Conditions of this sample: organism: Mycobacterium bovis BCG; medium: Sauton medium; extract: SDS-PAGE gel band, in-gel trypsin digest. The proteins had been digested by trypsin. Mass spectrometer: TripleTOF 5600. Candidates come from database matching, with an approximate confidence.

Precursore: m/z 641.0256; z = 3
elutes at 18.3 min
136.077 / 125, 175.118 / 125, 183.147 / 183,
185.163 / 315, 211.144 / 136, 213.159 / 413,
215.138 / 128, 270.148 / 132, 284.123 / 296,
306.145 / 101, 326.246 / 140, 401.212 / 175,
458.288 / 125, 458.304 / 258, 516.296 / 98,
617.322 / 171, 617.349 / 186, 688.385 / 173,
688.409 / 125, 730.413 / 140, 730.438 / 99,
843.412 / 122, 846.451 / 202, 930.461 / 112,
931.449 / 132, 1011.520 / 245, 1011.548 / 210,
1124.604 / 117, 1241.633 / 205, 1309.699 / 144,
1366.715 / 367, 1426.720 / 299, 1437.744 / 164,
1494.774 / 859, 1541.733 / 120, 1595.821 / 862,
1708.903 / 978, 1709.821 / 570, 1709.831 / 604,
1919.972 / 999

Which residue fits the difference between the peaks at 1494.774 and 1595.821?
Spacing 101.047 -> threonine (T), residue mass 101.048.

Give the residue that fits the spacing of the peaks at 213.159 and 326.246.
The residue matching the gap of 113.087 is leucine or isoleucine (L/I), residue mass 113.084.

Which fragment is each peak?
y1 at 175.118 | y5 at 516.296 | y6 at 617.349 | y7 at 730.413 | y10 at 1011.520 | y11 at 1124.604 | y13 at 1309.699 | y14 at 1366.715 | y15 at 1437.744 | y16 at 1494.774 | y17 at 1595.821 | y18 at 1708.903 | b2 at 213.159 | b3 at 326.246 | y18-NH3++ at 846.451 | a2 at 185.163 | IT internal at 215.138

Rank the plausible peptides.
LVITGAGGQLGSHLTAQAAR, almost certain

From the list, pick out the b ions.
b2 and b3.

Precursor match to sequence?
Compared with the calculated m/z (641.0253), the error amounts to +0.4 ppm.

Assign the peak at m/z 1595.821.
Peak at m/z 1595.821, assigned y17: the last 17 residues (TGAGGQLGSHLTAQAAR), charge 1+.